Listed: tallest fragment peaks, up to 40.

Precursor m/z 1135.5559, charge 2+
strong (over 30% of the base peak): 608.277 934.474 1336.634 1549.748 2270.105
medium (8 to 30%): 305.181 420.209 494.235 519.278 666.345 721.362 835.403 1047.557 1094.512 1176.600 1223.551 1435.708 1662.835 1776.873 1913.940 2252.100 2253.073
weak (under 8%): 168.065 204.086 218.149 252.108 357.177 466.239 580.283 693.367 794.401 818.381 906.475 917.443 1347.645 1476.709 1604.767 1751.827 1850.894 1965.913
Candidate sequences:
1. (+57.02)-LGEHNINVLEGNEQFVDSAK, probability 70%
Measured neutral mass: 2269.097 Da
Explained peaks: 2270.105 (p), 608.277 (b(5)), 934.474 (b(8)), 1549.748 (y(14)), 1336.634 (y(12)), 721.362 (b(6)), 1094.512 (y(10)), 835.403 (b(7)), 305.181 (y(3)), 420.209 (y(4)), 494.235 (b(4)), 1176.600 (b(10)), 1047.557 (b(9)), 1223.551 (y(11)), 1776.873 (y(16)), 666.345 (y(6)), 519.278 (y(5)), 1662.835 (y(15)), 1435.708 (y(13)), 1913.940 (y(17)), 794.401 (y(7)), 1476.709 (b(13)), 466.239 (a(4)), 1604.767 (b(14)), 693.367 (a(6)), 1751.827 (b(15)), 917.443 (b(8)-NH3), 357.177 (b(3)), 906.475 (a(8)), 218.149 (y(2)), 580.283 (a(5)), 1850.894 (b(16)), 818.381 (b(7)-NH3), 1965.913 (b(17)), 252.108 (int HN)

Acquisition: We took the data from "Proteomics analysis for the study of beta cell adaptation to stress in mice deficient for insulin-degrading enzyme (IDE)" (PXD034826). This one is from Mus musculus. The sample: strain: NOD; material: pancreatic islets. Proteolysis: trypsin. Measurements were performed with timsTOF as the instrument. Fragment peaks have been charge-reduced to 1+ wherever their charge could be determined.